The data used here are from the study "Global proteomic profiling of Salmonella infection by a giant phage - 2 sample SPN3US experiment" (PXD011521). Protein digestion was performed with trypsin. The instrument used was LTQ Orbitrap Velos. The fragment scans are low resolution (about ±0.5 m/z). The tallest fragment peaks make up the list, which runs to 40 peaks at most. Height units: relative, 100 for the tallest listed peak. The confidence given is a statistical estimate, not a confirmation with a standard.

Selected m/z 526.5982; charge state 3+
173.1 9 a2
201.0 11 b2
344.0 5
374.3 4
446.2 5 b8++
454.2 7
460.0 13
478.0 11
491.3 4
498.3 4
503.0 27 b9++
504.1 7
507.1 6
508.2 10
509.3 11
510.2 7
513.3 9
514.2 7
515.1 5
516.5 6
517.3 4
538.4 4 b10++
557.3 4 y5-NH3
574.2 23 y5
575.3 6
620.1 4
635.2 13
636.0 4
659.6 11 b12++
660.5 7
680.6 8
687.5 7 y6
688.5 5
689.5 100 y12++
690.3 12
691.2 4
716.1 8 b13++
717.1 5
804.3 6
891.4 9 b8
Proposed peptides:
* TVPMFN[Deamidated]EALAELNK, strong
Intensity explained: 53%
Backbone bonds with an ion: 6 of 13
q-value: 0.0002